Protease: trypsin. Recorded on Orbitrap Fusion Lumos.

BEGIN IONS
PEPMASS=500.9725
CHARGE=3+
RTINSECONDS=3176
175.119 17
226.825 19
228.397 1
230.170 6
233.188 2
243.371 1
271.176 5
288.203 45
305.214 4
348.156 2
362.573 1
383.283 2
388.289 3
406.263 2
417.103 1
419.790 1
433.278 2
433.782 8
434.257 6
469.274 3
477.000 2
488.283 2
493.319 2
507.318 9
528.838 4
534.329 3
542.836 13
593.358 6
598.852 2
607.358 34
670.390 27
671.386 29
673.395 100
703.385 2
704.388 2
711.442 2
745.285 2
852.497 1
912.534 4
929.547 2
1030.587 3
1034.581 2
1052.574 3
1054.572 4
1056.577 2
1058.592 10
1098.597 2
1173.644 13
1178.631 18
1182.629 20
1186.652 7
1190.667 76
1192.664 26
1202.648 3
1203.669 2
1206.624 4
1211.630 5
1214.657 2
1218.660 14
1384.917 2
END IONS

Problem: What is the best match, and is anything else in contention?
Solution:
- (tmtpro)-EK(tmtpro)FAELR [secure, 99%]

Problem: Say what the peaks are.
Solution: 175.119 y1; 288.203 y2; 488.283 y4; 534.329 y6^2; 434.257 b1; 433.782 b2^2; 507.318 b3^2; 542.836 b4^2; 607.358 b5^2; 271.176 y2-NH3; 406.263 a1; 348.156 internal FAE; 305.214 tag ion

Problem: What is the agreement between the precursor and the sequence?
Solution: Theory gives m/z 500.9725; the error is then 0.0 ppm.

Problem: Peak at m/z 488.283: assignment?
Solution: Peak m/z 488.283 -> y4: the last 4 residues (AELR), charge 1+.

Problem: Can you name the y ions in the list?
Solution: y1, y2, y4 and y6.